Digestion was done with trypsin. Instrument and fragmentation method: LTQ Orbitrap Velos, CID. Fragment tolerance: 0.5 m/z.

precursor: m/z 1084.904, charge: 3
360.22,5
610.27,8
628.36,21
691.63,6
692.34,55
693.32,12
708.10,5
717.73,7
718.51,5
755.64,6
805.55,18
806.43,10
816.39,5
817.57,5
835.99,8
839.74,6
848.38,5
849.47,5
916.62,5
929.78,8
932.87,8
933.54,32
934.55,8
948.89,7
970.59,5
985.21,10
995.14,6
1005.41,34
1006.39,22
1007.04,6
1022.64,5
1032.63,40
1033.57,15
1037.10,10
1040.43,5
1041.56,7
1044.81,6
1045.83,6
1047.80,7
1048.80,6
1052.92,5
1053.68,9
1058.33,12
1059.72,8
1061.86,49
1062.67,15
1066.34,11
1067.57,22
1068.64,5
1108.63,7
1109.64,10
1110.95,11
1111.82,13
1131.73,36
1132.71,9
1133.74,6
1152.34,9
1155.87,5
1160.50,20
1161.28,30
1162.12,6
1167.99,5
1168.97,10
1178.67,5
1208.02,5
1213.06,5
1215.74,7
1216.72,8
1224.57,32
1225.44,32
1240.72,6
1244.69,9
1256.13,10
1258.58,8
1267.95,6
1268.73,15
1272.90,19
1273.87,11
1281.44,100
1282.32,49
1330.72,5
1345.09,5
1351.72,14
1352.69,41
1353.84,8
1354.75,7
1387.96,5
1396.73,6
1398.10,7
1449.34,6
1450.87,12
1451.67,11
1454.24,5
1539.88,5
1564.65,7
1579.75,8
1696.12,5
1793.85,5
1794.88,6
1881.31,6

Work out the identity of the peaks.
692.34 → y6
693.32 → y6 isotope
755.64 → b13++
805.55 → y7
806.43 → y7 isotope
816.39 → b7
933.54 → y8
934.55 → y8 isotope
1005.41 → b18++
1032.63 → y9
1033.57 → y9 isotope
1061.86 → b19++
1110.95 → b20++
1131.73 → y10
1132.71 → y10 isotope
1155.87 → b10
1160.50 → b21++
1224.57 → b22++
1244.69 → y11
1268.73 → b11
1281.44 → b23++
1396.73 → b12
1539.88 → b28++

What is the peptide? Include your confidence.
IDQFGVREPLIQIQGADQIVVQLPGM(ox)TDR (98%)